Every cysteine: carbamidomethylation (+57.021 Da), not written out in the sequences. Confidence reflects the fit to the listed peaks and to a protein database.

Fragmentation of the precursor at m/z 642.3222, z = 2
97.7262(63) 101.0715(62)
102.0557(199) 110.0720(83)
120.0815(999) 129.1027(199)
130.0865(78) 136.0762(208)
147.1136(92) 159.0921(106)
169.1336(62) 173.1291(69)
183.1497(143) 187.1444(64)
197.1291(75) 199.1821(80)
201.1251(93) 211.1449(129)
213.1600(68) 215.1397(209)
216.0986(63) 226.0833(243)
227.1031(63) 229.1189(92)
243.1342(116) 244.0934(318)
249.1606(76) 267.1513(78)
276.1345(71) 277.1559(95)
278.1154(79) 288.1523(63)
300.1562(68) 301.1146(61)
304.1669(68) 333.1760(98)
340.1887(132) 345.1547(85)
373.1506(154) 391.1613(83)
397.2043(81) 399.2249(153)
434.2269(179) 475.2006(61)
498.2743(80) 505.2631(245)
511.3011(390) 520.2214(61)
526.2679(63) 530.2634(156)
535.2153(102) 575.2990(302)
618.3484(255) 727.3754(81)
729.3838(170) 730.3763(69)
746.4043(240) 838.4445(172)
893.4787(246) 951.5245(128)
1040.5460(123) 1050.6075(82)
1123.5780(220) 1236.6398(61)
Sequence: ENFFQLATGEK
Reliability: firm
Formula: C58H86N14O19
Share of listed intensity explained: 47%
Cleavages seen: 8 of 10
Peptide ends: one end was not made by the enzyme
Order not shown by the fragments: E1-N2, G9-E10
Peak identities:
97.7262(63)(?) 101.0715(62)(immonium Q)
102.0557(199)(a1) 110.0720(83)(?)
120.0815(999)(immonium F) 129.1027(199)(y1-H2O)
130.0865(78)(y1-NH3) 136.0762(208)(?)
147.1136(92)(y1) 159.0921(106)(?)
169.1336(62)(?) 173.1291(69)(?)
183.1497(143)(?) 187.1444(64)(?)
197.1291(75)(?) 199.1821(80)(?)
201.1251(93)(?) 211.1449(129)(?)
213.1600(68)(?) 215.1397(209)(?)
216.0986(63)(a2) 226.0833(243)(b2-H2O)
227.1031(63)(?) 229.1189(92)(?)
243.1342(116)(?) 244.0934(318)(b2)
249.1606(76)(?) 267.1513(78)(?)
276.1345(71)(FQ internal) 277.1559(95)(?)
278.1154(79)(?) 288.1523(63)(?)
300.1562(68)(?) 301.1146(61)(?)
304.1669(68)(?) 333.1760(98)(y3)
340.1887(132)(?) 345.1547(85)(?)
373.1506(154)(b3-H2O) 391.1613(83)(b3)
397.2043(81)(?) 399.2249(153)(?)
434.2269(179)(y4) 475.2006(61)(?)
498.2743(80)(?) 505.2631(245)(y5)
511.3011(390)(?) 520.2214(61)(b4-H2O)
526.2679(63)(?) 530.2634(156)(?)
535.2153(102)(?) 575.2990(302)(?)
618.3484(255)(y6) 727.3754(81)(?)
729.3838(170)(y7-NH3) 730.3763(69)(?)
746.4043(240)(y7) 838.4445(172)(?)
893.4787(246)(y8) 951.5245(128)(?)
1040.5460(123)(y9) 1050.6075(82)(?)
1123.5780(220)(?) 1236.6398(61)(?)

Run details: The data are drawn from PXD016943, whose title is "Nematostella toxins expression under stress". This one is from Nematostella vectensis. Three female polyps per tube frozen in liquid nitrogen, lysed in 8 M urea/400 mM ammonium bicarbonate, centrifuged, BCA assay; 10 µg protein analysed by LC-MS/MS on Q Exactive Plus, label-free quantification, technical triplicates. Recorded for this sample: material: whole polyps (3 females pooled); strain: North Carolina population; treatment: control (20 °C, normal conditions). Peptides were produced with trypsin as the protease. The fragmentation method was HCD.